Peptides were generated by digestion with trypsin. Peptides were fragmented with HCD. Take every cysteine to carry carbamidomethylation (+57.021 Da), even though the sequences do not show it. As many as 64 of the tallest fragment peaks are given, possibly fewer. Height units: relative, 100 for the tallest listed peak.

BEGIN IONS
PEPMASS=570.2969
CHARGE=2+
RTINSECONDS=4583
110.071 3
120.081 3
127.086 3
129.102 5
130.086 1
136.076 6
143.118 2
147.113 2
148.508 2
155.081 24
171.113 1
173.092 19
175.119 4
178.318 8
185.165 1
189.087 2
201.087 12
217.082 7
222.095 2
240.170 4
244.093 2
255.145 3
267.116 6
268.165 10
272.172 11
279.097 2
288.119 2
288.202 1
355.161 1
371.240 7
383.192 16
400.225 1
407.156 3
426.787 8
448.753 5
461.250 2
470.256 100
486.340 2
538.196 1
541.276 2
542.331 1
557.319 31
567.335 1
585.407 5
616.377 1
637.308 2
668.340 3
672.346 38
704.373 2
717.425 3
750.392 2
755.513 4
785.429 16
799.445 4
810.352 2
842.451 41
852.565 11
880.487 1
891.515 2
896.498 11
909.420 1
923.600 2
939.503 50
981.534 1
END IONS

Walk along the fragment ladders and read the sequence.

The precursor is at m/z 570.2969, its charge is 2+, and its neutral mass is 1138.579 Da.

We read the y series from the C-terminus, starting from water plus a proton (19.018):
y1 175.119: +156.101 = R
y2 272.172: +97.053 = P
y3 371.240: +99.068 = V
y4 557.319: +186.079 = W
y5 672.346: +115.027 = D
y6 785.429: +113.083 = L/I
y7 842.451: +57.022 = G
y8 939.503: +97.052 = P
Mass difference, last y ion to MH+: 200.08 = a gap that could be A + E

Beginning at a proton (1.007), read the b ions from the N-terminus:
b2 201.087: +200.080 = a gap that could be A + E
b4 355.161: +154.074 = a gap that could be G + P

That gives <gap 200.080>PGLDWVPR; these steps do not settle the rest. Mass does not tell L from I, so L stands for either.

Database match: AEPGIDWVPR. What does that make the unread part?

AE accounts for the 200.080 gap (calc. 200.080).
The peptide's calculated mass is 1138.577 Da.

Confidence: near certain
Explained peaks:
470.26 y8++
939.50 y8
842.45 y7
672.35 y5
557.32 y4
155.08 int. PG
173.09 a2
383.19 int. PGID
785.43 y6
201.09 b2
272.17 y2
268.17 int. PGI
371.24 y3
175.12 y1
255.15 y2-NH3
668.34 int. PGIDWV
127.09 int. PG-CO
143.12 int. GI-CO
461.25 y8-H2O++
355.16 b4
171.11 int. GI